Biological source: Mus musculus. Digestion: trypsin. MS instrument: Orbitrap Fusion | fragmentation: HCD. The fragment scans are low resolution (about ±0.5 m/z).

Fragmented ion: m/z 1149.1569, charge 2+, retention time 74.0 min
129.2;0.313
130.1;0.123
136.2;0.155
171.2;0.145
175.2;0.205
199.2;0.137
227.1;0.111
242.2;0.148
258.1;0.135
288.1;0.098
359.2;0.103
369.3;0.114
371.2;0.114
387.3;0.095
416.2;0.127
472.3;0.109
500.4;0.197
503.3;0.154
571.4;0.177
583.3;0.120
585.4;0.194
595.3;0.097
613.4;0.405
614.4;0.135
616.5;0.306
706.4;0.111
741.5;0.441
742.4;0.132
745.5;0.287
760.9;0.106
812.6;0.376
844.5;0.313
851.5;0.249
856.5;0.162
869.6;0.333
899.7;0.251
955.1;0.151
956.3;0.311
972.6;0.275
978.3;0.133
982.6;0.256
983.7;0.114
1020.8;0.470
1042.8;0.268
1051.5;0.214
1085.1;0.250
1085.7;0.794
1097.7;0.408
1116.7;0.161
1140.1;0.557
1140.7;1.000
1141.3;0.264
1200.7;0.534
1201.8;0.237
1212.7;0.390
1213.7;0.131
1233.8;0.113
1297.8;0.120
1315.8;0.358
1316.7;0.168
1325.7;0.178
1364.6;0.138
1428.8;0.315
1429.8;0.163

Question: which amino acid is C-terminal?
That is arginine (R).

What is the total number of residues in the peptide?
19 residues in total.

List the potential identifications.
KEELLKQLDDLKVELSQLR (0.99)

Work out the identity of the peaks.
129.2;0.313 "?"
130.1;0.123 "?"
136.2;0.155 "?"
171.2;0.145 "?"
175.2;0.205 "y1"
199.2;0.137 "?"
227.1;0.111 "?"
242.2;0.148 "?"
258.1;0.135 "b2"
288.1;0.098 "y2"
359.2;0.103 "a3"
369.3;0.114 "b3-H2O"
371.2;0.114 "?"
387.3;0.095 "b3"
416.2;0.127 "y3"
472.3;0.109 "a4"
500.4;0.197 "b4"
503.3;0.154 "y4"
571.4;0.177 "?"
583.3;0.120 "?"
585.4;0.194 "a5"
595.3;0.097 "b5-H2O"
613.4;0.405 "b5"
614.4;0.135 "b5 iso1"
616.5;0.306 "y5"
706.4;0.111 "?"
741.5;0.441 "b6"
742.4;0.132 "b6 iso1"
745.5;0.287 "y6"
760.9;0.106 "?"
812.6;0.376 "?"
844.5;0.313 "y7"
851.5;0.249 "b7-H2O"
856.5;0.162 "?"
869.6;0.333 "b7"
899.7;0.251 "y15(2+)"
955.1;0.151 "?"
956.3;0.311 "y16(2+)"
972.6;0.275 "y8"
978.3;0.133 "?"
982.6;0.256 "b8"
983.7;0.114 "b8 iso1"
1020.8;0.470 "y17(2+)"
1042.8;0.268 "?"
1051.5;0.214 "?"
1085.1;0.250 "y18(2+)"
1085.7;0.794 "y9"
1097.7;0.408 "b9"
1116.7;0.161 "?"
1140.1;0.557 "p-H2O(2+)"
1140.7;1.000 "?"
1141.3;0.264 "?"
1200.7;0.534 "y10"
1201.8;0.237 "y10 iso1"
1212.7;0.390 "b10"
1213.7;0.131 "b10 iso1"
1233.8;0.113 "?"
1297.8;0.120 "y11-H2O or a11"
1315.8;0.358 "y11"
1316.7;0.168 "y11 iso1"
1325.7;0.178 "b11"
1364.6;0.138 "?"
1428.8;0.315 "y12"
1429.8;0.163 "y12 iso1"

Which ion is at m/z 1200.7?
m/z 1200.7: y10, the last 10 residues (DLKVELSQLR), charge 1+.